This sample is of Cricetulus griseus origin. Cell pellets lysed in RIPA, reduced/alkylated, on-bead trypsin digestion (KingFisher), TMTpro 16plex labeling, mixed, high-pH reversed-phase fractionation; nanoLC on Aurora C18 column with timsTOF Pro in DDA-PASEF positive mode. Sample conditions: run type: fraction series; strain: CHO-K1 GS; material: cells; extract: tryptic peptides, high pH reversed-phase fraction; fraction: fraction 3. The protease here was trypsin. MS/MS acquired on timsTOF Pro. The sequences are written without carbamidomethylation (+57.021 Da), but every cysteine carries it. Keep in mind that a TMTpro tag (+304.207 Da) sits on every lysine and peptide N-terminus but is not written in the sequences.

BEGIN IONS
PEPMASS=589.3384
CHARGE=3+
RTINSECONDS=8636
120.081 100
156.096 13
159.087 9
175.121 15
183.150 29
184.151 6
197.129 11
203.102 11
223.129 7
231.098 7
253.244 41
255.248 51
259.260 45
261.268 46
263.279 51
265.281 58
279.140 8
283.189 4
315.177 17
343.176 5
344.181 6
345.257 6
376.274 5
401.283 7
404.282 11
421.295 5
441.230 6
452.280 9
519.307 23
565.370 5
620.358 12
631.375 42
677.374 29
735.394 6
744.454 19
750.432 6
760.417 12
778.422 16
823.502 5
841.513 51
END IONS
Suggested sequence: VDTGTFPITEIIR [high]
Mods: only the fixed ones
Formula: C74[13C]7H133N17[15N]2O24
Error: -0.7 ppm
Observed mass: 1764.993 Da
Annotated peaks: immonium F 120.081; y1 175.121; int TE-CO 203.102; int TE 231.098; int ITE 344.181; y3 401.283; b1 404.282; int PITE 441.230; b2 519.307; b3 620.358; y5 631.375; b4 677.374; y6 744.454; a5 750.432; b5-H2O 760.417; b5 778.422; y7-H2O 823.502; y7 841.513